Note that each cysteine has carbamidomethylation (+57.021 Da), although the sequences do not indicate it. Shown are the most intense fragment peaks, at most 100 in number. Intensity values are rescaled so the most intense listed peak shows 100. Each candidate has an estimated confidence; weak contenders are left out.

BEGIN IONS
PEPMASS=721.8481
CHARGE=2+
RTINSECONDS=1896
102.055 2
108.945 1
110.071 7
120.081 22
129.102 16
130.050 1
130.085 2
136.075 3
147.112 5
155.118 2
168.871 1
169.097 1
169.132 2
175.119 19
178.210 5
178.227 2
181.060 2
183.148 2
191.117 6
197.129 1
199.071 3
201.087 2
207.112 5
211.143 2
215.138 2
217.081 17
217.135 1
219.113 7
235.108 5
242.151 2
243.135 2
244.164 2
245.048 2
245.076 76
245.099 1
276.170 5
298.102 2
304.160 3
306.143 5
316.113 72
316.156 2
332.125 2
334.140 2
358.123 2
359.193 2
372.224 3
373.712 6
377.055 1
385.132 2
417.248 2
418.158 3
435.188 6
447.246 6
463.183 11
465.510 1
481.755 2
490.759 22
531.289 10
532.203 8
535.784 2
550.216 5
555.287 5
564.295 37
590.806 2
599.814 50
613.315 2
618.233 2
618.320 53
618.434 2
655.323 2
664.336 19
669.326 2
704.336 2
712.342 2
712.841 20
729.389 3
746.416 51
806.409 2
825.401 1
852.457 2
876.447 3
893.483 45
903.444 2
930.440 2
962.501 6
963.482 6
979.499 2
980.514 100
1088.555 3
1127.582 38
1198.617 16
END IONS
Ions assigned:
175.119 → y1+
304.160 → y2+
417.248 → y3+
531.289 → y4+
618.320 → y5+
746.416 → y6+
373.712 → y6++
893.483 → y7+
447.246 → y7++
980.514 → y8+
490.759 → y8++
1127.582 → y9+
564.295 → y9++
1198.617 → y10+
599.814 → y10++
664.336 → y11++
245.076 → b2+
316.113 → b3+
463.183 → b4+
550.216 → b5+
729.389 → y6-NH3+
962.501 → y8-H2O+
963.482 → y8-NH3+
481.755 → y8-H2O++
555.287 → y9-H2O++
590.806 → y10-H2O++
655.323 → y11-H2O++
298.102 → b3-H2O+
532.203 → b5-H2O+
217.081 → a2+
435.188 → a4+
712.841 → precursor-H2O++
191.117 → internal AF-CO
201.087 → internal EA
207.112 → internal FS-CO
215.138 → internal LE-CO
219.113 → internal AF
235.108 → internal FS
243.135 → internal LE
276.170 → internal FK
306.143 → internal AFS
102.055 → immonium E
120.081 → immonium F
Candidate sequences: {"DEAFSFKSNLER": 0.99}
PTMs: none
Calculated mass: 1441.6838 Da
Precursor mass error: -1.5 ppm
Cleavages seen: 11 of 11
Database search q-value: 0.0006
Measured neutral mass: 1441.682 Da
Order taken from the database: none

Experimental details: Sample details: run type: standard; material: synthetic tryptic peptide pool. Recorded with HCD fragmentation (instrument: Orbitrap Fusion ETD). Origin: chemical peptide synthesis.